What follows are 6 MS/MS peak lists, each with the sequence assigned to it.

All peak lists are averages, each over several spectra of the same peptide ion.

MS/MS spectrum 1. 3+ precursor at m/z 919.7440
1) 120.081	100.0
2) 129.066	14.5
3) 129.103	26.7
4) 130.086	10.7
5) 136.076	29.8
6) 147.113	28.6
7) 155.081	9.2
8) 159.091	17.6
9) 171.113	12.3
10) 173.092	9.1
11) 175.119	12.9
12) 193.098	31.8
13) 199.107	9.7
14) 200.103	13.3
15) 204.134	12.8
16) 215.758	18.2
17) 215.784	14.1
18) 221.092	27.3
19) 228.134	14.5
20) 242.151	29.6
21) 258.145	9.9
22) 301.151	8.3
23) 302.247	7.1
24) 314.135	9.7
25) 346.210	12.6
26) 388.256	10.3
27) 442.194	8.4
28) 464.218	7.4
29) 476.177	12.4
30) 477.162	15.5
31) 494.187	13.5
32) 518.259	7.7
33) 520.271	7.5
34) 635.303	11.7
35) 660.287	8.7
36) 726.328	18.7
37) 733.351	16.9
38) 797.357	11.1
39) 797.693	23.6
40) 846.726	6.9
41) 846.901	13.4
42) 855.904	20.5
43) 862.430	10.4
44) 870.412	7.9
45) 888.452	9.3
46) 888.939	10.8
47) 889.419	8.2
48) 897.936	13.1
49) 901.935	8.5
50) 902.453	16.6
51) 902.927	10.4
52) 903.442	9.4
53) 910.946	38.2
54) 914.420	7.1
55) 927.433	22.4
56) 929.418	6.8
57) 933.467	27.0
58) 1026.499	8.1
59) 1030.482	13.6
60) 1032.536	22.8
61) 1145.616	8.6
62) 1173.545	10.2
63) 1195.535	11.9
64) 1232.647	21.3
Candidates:
  GYFPTDQSSNATWEFVGHSQGDAQK, 0.90
Peak labels:
1) 120.081	100.0 immonium F
2) 129.066	14.5 n/a
3) 129.103	26.7 y1-H2O
4) 130.086	10.7 y1-NH3
5) 136.076	29.8 immonium Y
6) 147.113	28.6 y1
7) 155.081	9.2 n/a
8) 159.091	17.6 immonium W
9) 171.113	12.3 n/a
10) 173.092	9.1 n/a
11) 175.119	12.9 n/a
12) 193.098	31.8 a2
13) 199.107	9.7 n/a
14) 200.103	13.3 n/a
15) 204.134	12.8 n/a
16) 215.758	18.2 n/a
17) 215.784	14.1 n/a
18) 221.092	27.3 b2
19) 228.134	14.5 n/a
20) 242.151	29.6 n/a
21) 258.145	9.9 y2-NH3
22) 301.151	8.3 n/a
23) 302.247	7.1 n/a
24) 314.135	9.7 internal-PTD
25) 346.210	12.6 y3
26) 388.256	10.3 n/a
27) 442.194	8.4 internal-PTDQ
28) 464.218	7.4 y9++
29) 476.177	12.4 n/a
30) 477.162	15.5 n/a
31) 494.187	13.5 n/a
32) 518.259	7.7 y5
33) 520.271	7.5 n/a
34) 635.303	11.7 n/a
35) 660.287	8.7 n/a
36) 726.328	18.7 n/a
37) 733.351	16.9 y7
38) 797.357	11.1 y22+++
39) 797.693	23.6 y22+++ M+1
40) 846.726	6.9 n/a
41) 846.901	13.4 n/a
42) 855.904	20.5 n/a
43) 862.430	10.4 n/a
44) 870.412	7.9 y8
45) 888.452	9.3 n/a
46) 888.939	10.8 n/a
47) 889.419	8.2 n/a
48) 897.936	13.1 n/a
49) 901.935	8.5 n/a
50) 902.453	16.6 n/a
51) 902.927	10.4 n/a
52) 903.442	9.4 n/a
53) 910.946	38.2 n/a
54) 914.420	7.1 n/a
55) 927.433	22.4 y9
56) 929.418	6.8 n/a
57) 933.467	27.0 n/a
58) 1026.499	8.1 y10
59) 1030.482	13.6 n/a
60) 1032.536	22.8 n/a
61) 1145.616	8.6 n/a
62) 1173.545	10.2 n/a
63) 1195.535	11.9 y22++
64) 1232.647	21.3 n/a

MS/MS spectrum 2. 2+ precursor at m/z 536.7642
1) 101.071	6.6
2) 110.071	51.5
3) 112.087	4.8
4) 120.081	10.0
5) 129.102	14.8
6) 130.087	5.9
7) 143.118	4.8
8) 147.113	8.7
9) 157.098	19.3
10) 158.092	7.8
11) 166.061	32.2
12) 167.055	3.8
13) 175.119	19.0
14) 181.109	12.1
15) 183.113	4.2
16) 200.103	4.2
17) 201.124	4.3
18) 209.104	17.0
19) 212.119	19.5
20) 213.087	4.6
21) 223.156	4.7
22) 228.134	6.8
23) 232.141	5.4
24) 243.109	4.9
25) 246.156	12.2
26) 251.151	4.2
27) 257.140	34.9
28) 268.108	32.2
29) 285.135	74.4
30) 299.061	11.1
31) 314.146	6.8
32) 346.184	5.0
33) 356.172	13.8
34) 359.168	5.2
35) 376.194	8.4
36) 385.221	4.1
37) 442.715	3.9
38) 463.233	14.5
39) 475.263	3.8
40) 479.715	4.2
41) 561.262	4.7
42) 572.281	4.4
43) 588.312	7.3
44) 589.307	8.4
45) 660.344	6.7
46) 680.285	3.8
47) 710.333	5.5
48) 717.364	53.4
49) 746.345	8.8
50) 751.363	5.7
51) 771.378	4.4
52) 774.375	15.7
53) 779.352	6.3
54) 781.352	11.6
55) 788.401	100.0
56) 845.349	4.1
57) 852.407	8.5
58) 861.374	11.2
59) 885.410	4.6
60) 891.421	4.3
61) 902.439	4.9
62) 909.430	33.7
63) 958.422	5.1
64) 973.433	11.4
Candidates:
  HFAFVISHN[+0.9840], 0.85
  FHAFVISHN[+0.9840], 0.05
Peak labels for the leading candidate:
1) 101.071	6.6 n/a
2) 110.071	51.5 immonium H
3) 112.087	4.8 n/a
4) 120.081	10.0 immonium F
5) 129.102	14.8 n/a
6) 130.087	5.9 n/a
7) 143.118	4.8 n/a
8) 147.113	8.7 n/a
9) 157.098	19.3 n/a
10) 158.092	7.8 n/a
11) 166.061	32.2 n/a
12) 167.055	3.8 n/a
13) 175.119	19.0 n/a
14) 181.109	12.1 n/a
15) 183.113	4.2 internal-IS-H2O
16) 200.103	4.2 n/a
17) 201.124	4.3 internal-IS
18) 209.104	17.0 n/a
19) 212.119	19.5 n/a
20) 213.087	4.6 n/a
21) 223.156	4.7 n/a
22) 228.134	6.8 n/a
23) 232.141	5.4 n/a
24) 243.109	4.9 b4-H2O++
25) 246.156	12.2 n/a
26) 251.151	4.2 n/a
27) 257.140	34.9 a2
28) 268.108	32.2 n/a
29) 285.135	74.4 b2
30) 299.061	11.1 n/a
31) 314.146	6.8 n/a
32) 346.184	5.0 n/a
33) 356.172	13.8 b3
34) 359.168	5.2 y6++
35) 376.194	8.4 n/a
36) 385.221	4.1 n/a
37) 442.715	3.9 n/a
38) 463.233	14.5 n/a
39) 475.263	3.8 n/a
40) 479.715	4.2 n/a
41) 561.262	4.7 n/a
42) 572.281	4.4 n/a
43) 588.312	7.3 n/a
44) 589.307	8.4 n/a
45) 660.344	6.7 n/a
46) 680.285	3.8 n/a
47) 710.333	5.5 n/a
48) 717.364	53.4 y6
49) 746.345	8.8 n/a
50) 751.363	5.7 n/a
51) 771.378	4.4 y7-NH3
52) 774.375	15.7 n/a
53) 779.352	6.3 n/a
54) 781.352	11.6 n/a
55) 788.401	100.0 y7
56) 845.349	4.1 n/a
57) 852.407	8.5 n/a
58) 861.374	11.2 n/a
59) 885.410	4.6 n/a
60) 891.421	4.3 n/a
61) 902.439	4.9 n/a
62) 909.430	33.7 n/a
63) 958.422	5.1 n/a
64) 973.433	11.4 n/a

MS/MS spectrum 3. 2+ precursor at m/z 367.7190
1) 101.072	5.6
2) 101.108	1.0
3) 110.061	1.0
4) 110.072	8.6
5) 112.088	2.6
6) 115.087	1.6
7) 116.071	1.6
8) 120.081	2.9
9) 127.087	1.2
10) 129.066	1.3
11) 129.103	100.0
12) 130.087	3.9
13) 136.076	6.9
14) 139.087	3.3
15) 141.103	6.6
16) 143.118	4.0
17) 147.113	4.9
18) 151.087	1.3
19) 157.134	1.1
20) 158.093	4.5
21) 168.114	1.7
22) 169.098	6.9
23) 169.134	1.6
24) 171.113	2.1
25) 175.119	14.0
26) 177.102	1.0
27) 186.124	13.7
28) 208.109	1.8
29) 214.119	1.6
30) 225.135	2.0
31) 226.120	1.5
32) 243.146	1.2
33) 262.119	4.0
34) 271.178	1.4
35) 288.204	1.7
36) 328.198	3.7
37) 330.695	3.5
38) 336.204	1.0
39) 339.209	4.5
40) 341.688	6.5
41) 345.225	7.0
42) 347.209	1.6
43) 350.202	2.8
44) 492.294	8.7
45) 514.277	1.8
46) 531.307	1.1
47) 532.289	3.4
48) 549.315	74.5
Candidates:
  GKGFGLR, 0.99
Peak labels:
1) 101.072	5.6 n/a
2) 101.108	1.0 immonium K
3) 110.061	1.0 n/a
4) 110.072	8.6 n/a
5) 112.088	2.6 immonium R-NH3
6) 115.087	1.6 n/a
7) 116.071	1.6 n/a
8) 120.081	2.9 immonium F
9) 127.087	1.2 n/a
10) 129.066	1.3 n/a
11) 129.103	100.0 n/a
12) 130.087	3.9 n/a
13) 136.076	6.9 n/a
14) 139.087	3.3 n/a
15) 141.103	6.6 n/a
16) 143.118	4.0 internal-GL-CO
17) 147.113	4.9 n/a
18) 151.087	1.3 n/a
19) 157.134	1.1 n/a
20) 158.093	4.5 y1-NH3
21) 168.114	1.7 b2-H2O
22) 169.098	6.9 b2-NH3
23) 169.134	1.6 n/a
24) 171.113	2.1 internal-GL
25) 175.119	14.0 y1
26) 177.102	1.0 n/a
27) 186.124	13.7 b2
28) 208.109	1.8 n/a
29) 214.119	1.6 n/a
30) 225.135	2.0 b3-H2O
31) 226.120	1.5 b3-NH3
32) 243.146	1.2 b3
33) 262.119	4.0 internal-GFG
34) 271.178	1.4 y2-NH3
35) 288.204	1.7 y2
36) 328.198	3.7 y3-NH3
37) 330.695	3.5 y6-NH3++
38) 336.204	1.0 n/a
39) 339.209	4.5 y6++
40) 341.688	6.5 n/a
41) 345.225	7.0 y3
42) 347.209	1.6 n/a
43) 350.202	2.8 n/a
44) 492.294	8.7 y4
45) 514.277	1.8 n/a
46) 531.307	1.1 n/a
47) 532.289	3.4 y5-NH3
48) 549.315	74.5 y5

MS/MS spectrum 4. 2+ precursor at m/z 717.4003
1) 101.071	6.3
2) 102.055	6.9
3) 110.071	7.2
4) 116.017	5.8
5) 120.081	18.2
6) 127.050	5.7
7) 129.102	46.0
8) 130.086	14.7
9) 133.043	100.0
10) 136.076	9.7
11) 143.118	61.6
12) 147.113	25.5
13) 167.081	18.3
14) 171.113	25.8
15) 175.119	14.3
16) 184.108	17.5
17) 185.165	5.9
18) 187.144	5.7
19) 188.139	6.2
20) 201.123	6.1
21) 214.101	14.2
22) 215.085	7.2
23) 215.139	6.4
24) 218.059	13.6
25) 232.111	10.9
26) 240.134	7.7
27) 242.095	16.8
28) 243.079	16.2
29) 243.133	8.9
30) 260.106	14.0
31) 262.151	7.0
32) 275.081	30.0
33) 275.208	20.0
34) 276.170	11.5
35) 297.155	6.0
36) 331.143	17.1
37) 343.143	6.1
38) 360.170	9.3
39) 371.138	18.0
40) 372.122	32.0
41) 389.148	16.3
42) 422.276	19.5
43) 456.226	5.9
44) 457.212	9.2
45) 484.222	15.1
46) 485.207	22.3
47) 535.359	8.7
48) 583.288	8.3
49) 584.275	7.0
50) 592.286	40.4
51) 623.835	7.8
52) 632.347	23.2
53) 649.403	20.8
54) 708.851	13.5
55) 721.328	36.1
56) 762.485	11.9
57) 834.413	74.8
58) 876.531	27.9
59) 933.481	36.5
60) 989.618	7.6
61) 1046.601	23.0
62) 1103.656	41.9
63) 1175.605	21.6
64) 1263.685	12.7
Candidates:
  GLC[+57.0215]GGLNINLFKK, 0.99
Peak labels:
1) 101.071	6.3 n/a
2) 102.055	6.9 n/a
3) 110.071	7.2 n/a
4) 116.017	5.8 n/a
5) 120.081	18.2 immonium F
6) 127.050	5.7 n/a
7) 129.102	46.0 y1-H2O
8) 130.086	14.7 y1-NH3
9) 133.043	100.0 immonium C(cam)
10) 136.076	9.7 n/a
11) 143.118	61.6 a2
12) 147.113	25.5 y1
13) 167.081	18.3 n/a
14) 171.113	25.8 b2
15) 175.119	14.3 n/a
16) 184.108	17.5 n/a
17) 185.165	5.9 n/a
18) 187.144	5.7 n/a
19) 188.139	6.2 n/a
20) 201.123	6.1 n/a
21) 214.101	14.2 n/a
22) 215.085	7.2 n/a
23) 215.139	6.4 n/a
24) 218.059	13.6 n/a
25) 232.111	10.9 n/a
26) 240.134	7.7 n/a
27) 242.095	16.8 n/a
28) 243.079	16.2 n/a
29) 243.133	8.9 n/a
30) 260.106	14.0 n/a
31) 262.151	7.0 n/a
32) 275.081	30.0 internal-C[+57.0215]GG
33) 275.208	20.0 y2
34) 276.170	11.5 n/a
35) 297.155	6.0 n/a
36) 331.143	17.1 b3
37) 343.143	6.1 n/a
38) 360.170	9.3 n/a
39) 371.138	18.0 n/a
40) 372.122	32.0 n/a
41) 389.148	16.3 n/a
42) 422.276	19.5 y3
43) 456.226	5.9 n/a
44) 457.212	9.2 n/a
45) 484.222	15.1 n/a
46) 485.207	22.3 n/a
47) 535.359	8.7 y4
48) 583.288	8.3 n/a
49) 584.275	7.0 n/a
50) 592.286	40.4 n/a
51) 623.835	7.8 y11-NH3++
52) 632.347	23.2 y11++
53) 649.403	20.8 y5
54) 708.851	13.5 n/a
55) 721.328	36.1 n/a
56) 762.485	11.9 y6
57) 834.413	74.8 n/a
58) 876.531	27.9 y7
59) 933.481	36.5 n/a
60) 989.618	7.6 y8
61) 1046.601	23.0 n/a
62) 1103.656	41.9 y10
63) 1175.605	21.6 n/a
64) 1263.685	12.7 y11

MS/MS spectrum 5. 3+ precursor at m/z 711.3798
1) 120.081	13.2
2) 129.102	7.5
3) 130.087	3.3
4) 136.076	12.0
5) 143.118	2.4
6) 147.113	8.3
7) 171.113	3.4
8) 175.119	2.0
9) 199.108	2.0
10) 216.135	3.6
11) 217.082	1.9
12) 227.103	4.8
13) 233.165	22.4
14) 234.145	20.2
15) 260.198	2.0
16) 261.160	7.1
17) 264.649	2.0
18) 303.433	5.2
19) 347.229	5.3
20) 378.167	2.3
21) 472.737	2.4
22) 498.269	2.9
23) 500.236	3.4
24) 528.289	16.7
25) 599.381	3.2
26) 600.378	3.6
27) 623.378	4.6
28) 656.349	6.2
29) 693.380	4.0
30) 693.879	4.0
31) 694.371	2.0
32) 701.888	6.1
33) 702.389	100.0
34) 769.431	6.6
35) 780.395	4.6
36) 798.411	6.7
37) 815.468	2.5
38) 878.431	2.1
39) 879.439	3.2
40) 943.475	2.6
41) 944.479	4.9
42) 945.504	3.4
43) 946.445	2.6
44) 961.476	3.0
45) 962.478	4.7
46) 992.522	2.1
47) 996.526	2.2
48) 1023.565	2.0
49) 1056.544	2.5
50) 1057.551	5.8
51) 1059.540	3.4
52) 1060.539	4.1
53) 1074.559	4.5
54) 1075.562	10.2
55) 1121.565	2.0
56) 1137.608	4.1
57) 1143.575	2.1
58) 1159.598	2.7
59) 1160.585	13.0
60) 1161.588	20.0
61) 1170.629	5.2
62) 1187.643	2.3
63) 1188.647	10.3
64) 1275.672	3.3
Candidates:
  GLTPLGHFTVNPEIQPGAQR, 0.90
Peak labels:
1) 120.081	13.2 immonium F
2) 129.102	7.5 n/a
3) 130.087	3.3 n/a
4) 136.076	12.0 n/a
5) 143.118	2.4 a2
6) 147.113	8.3 n/a
7) 171.113	3.4 b2
8) 175.119	2.0 y1
9) 199.108	2.0 n/a
10) 216.135	3.6 n/a
11) 217.082	1.9 n/a
12) 227.103	4.8 n/a
13) 233.165	22.4 n/a
14) 234.145	20.2 n/a
15) 260.198	2.0 n/a
16) 261.160	7.1 n/a
17) 264.649	2.0 y5++
18) 303.433	5.2 n/a
19) 347.229	5.3 n/a
20) 378.167	2.3 n/a
21) 472.737	2.4 n/a
22) 498.269	2.9 y9++
23) 500.236	3.4 n/a
24) 528.289	16.7 y5
25) 599.381	3.2 n/a
26) 600.378	3.6 n/a
27) 623.378	4.6 n/a
28) 656.349	6.2 y6
29) 693.380	4.0 n/a
30) 693.879	4.0 n/a
31) 694.371	2.0 n/a
32) 701.888	6.1 n/a
33) 702.389	100.0 n/a
34) 769.431	6.6 y7
35) 780.395	4.6 n/a
36) 798.411	6.7 n/a
37) 815.468	2.5 n/a
38) 878.431	2.1 n/a
39) 879.439	3.2 n/a
40) 943.475	2.6 n/a
41) 944.479	4.9 n/a
42) 945.504	3.4 n/a
43) 946.445	2.6 n/a
44) 961.476	3.0 n/a
45) 962.478	4.7 n/a
46) 992.522	2.1 n/a
47) 996.526	2.2 n/a
48) 1023.565	2.0 b10
49) 1056.544	2.5 n/a
50) 1057.551	5.8 n/a
51) 1059.540	3.4 n/a
52) 1060.539	4.1 n/a
53) 1074.559	4.5 n/a
54) 1075.562	10.2 n/a
55) 1121.565	2.0 n/a
56) 1137.608	4.1 b11
57) 1143.575	2.1 n/a
58) 1159.598	2.7 n/a
59) 1160.585	13.0 n/a
60) 1161.588	20.0 n/a
61) 1170.629	5.2 n/a
62) 1187.643	2.3 n/a
63) 1188.647	10.3 n/a
64) 1275.672	3.3 n/a

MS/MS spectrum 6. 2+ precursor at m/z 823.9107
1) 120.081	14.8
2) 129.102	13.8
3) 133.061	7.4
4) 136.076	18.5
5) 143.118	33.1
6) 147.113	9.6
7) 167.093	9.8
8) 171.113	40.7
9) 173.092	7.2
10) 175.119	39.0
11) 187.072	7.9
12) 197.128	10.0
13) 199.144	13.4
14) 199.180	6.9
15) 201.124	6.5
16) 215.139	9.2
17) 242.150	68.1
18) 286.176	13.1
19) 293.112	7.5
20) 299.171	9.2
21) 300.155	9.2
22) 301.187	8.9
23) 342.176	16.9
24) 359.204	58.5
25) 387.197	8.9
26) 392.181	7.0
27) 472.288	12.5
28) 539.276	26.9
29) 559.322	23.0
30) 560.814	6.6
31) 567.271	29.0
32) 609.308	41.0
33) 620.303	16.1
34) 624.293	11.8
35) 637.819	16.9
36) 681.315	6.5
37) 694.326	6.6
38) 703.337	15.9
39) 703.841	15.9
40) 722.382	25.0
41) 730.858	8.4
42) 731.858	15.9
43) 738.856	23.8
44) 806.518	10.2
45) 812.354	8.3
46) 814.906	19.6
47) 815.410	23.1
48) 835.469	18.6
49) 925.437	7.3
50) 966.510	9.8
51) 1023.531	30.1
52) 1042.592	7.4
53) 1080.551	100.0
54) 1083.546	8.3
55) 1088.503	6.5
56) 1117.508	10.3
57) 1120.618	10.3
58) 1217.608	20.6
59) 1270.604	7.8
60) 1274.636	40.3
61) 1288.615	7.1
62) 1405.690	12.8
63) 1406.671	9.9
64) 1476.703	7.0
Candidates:
  GIAMGHGGMLYSLPSR, 0.99
Peak labels:
1) 120.081	14.8 n/a
2) 129.102	13.8 n/a
3) 133.061	7.4 n/a
4) 136.076	18.5 immonium Y
5) 143.118	33.1 a2
6) 147.113	9.6 n/a
7) 167.093	9.8 n/a
8) 171.113	40.7 b2
9) 173.092	7.2 n/a
10) 175.119	39.0 y1
11) 187.072	7.9 n/a
12) 197.128	10.0 n/a
13) 199.144	13.4 n/a
14) 199.180	6.9 n/a
15) 201.124	6.5 internal-SL
16) 215.139	9.2 n/a
17) 242.150	68.1 b3
18) 286.176	13.1 n/a
19) 293.112	7.5 n/a
20) 299.171	9.2 n/a
21) 300.155	9.2 n/a
22) 301.187	8.9 n/a
23) 342.176	16.9 y3-NH3
24) 359.204	58.5 y3
25) 387.197	8.9 n/a
26) 392.181	7.0 n/a
27) 472.288	12.5 y4
28) 539.276	26.9 a6
29) 559.322	23.0 y5
30) 560.814	6.6 n/a
31) 567.271	29.0 b6
32) 609.308	41.0 y11++
33) 620.303	16.1 n/a
34) 624.293	11.8 b7
35) 637.819	16.9 y12++
36) 681.315	6.5 b8
37) 694.326	6.6 n/a
38) 703.337	15.9 y13++
39) 703.841	15.9 y13++ M+1
40) 722.382	25.0 y6
41) 730.858	8.4 n/a
42) 731.858	15.9 n/a
43) 738.856	23.8 y14++
44) 806.518	10.2 n/a
45) 812.354	8.3 b9
46) 814.906	19.6 prec-H2O++
47) 815.410	23.1 prec-H2O++ M+1
48) 835.469	18.6 y7
49) 925.437	7.3 b10
50) 966.510	9.8 y8
51) 1023.531	30.1 y9
52) 1042.592	7.4 n/a
53) 1080.551	100.0 y10
54) 1083.546	8.3 n/a
55) 1088.503	6.5 b11
56) 1117.508	10.3 n/a
57) 1120.618	10.3 n/a
58) 1217.608	20.6 y11
59) 1270.604	7.8 b13-H2O
60) 1274.636	40.3 y12
61) 1288.615	7.1 b13
62) 1405.690	12.8 n/a
63) 1406.671	9.9 n/a
64) 1476.703	7.0 y14

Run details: The sample was sourced from Escherichia coli. Ion dissociation was performed by HCD.